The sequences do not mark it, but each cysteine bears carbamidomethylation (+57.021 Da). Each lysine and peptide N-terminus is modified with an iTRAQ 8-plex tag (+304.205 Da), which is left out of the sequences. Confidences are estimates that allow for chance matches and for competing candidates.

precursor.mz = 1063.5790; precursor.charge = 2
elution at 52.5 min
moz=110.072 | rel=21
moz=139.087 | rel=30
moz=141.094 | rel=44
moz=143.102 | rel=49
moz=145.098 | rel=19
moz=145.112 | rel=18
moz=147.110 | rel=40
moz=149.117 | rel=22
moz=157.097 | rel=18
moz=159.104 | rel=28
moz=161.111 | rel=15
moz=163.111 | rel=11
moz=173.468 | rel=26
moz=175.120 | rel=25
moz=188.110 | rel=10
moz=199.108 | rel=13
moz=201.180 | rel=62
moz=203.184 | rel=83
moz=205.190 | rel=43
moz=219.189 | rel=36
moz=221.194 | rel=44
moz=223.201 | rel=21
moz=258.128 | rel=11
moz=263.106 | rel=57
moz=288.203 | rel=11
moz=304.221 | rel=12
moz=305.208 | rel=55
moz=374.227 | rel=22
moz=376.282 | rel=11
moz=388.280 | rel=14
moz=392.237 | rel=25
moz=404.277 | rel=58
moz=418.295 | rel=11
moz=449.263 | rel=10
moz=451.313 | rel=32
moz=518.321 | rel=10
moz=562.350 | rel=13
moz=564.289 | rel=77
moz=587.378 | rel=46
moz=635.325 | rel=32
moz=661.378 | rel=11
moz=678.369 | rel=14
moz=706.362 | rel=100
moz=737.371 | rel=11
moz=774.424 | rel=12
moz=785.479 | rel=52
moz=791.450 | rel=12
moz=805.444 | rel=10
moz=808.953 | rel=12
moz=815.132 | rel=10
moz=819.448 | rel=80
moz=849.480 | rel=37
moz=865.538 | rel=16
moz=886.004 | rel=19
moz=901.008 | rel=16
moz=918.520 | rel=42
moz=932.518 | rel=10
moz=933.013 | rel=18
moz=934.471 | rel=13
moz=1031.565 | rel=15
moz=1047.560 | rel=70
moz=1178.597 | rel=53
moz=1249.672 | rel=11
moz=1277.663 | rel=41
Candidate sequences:
#1 SGDAAIVEMVPGKP(+15.99)M	0.65
#2 SGDAAIVEMVPGKPM(+15.99)	0.30
The fragments leave the site open.
Peak assignments (first sequence): 706.362 b5, 819.448 b6, 564.289 b3, 1047.560 b8, 263.106 y2, 1178.597 b9, 587.378 int. PGK, 918.520 b7, 1277.663 b10, 849.480 y5, 635.325 b4, 392.237 b1, 933.013 b13²⁺ isotope, 678.369 y3-NH3, 791.450 a6, 1249.672 a10, 449.263 b2, 932.518 b13²⁺

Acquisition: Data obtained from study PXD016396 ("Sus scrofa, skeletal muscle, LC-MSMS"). Species of origin: Sus scrofa domesticus. Experimental condition: run type: fraction series; strain: Duroc x Landrace x Large White crossbred; material: longissimus dorsi skeletal muscle; multiplexed diets: control (1.31% lysine), lysine deficiency (0.83% lysine), lysine rescue, pooled reference; fraction: 14. Enzyme used for proteolysis: trypsin. Mass spectrometer: Orbitrap Fusion. Fragmentation method: HCD.